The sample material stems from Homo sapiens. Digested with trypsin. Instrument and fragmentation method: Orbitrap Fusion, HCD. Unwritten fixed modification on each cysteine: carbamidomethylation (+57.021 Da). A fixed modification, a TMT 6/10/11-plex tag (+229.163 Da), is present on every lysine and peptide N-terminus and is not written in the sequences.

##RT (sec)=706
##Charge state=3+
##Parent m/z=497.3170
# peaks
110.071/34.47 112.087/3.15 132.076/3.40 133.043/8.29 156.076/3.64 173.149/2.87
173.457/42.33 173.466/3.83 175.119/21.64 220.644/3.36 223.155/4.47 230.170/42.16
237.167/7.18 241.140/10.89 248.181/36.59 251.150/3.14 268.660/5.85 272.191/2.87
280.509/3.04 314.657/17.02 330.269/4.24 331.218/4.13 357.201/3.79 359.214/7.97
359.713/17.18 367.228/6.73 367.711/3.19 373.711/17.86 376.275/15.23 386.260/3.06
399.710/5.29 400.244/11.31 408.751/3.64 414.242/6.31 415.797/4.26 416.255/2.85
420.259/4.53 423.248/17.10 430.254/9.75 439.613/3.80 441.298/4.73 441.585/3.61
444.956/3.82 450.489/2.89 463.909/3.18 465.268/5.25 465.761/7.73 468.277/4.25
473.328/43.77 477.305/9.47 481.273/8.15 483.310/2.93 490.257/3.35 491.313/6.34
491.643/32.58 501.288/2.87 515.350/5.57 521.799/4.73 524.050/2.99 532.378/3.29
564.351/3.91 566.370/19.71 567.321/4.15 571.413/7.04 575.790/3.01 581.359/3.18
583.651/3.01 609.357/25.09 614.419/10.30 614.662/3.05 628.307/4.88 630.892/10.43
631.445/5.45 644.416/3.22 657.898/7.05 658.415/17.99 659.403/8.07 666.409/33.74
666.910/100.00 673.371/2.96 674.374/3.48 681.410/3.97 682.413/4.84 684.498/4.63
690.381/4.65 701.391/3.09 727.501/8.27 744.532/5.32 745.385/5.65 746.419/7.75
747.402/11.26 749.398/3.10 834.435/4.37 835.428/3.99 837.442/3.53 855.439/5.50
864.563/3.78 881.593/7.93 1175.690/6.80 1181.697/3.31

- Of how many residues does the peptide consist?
  The peptide has 8 residues.

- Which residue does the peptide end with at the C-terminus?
  Arginine [R].

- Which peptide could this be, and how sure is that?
  EHLHIVKR (0.99)

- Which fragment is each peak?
  175.119 [y1] | 532.378 [y2] | 631.445 [y3] | 744.532 [y4] | 881.593 [y5] | 441.298 [y5++] | 566.370 [y7++] | 359.214 [b1] | 609.357 [b3] | 746.419 [b4] | 373.711 [b4++] | 430.254 [b5++] | 658.415 [b7++] | 515.350 [y2-NH3] | 614.419 [y3-NH3] | 727.501 [y4-NH3] | 864.563 [y5-NH3] | 331.218 [a1] | 468.277 [a2] | 581.359 [a3] | 491.313 [prec-H2O+++] | 491.643 [prec-NH3+++] | 110.071 [immonium H] | 112.087 [immonium R-NH3] | 230.170 [intact tag]
Probably co-isolated: HNM[+15.9949]LGGCPK, 3+, precursor 496.60. Ions: 376.275 [y1] | 473.328 [y2] | 481.273 [b2] | 628.307 [b3] | 690.381 [y4] | 747.402 [y5] | 855.439 [b6]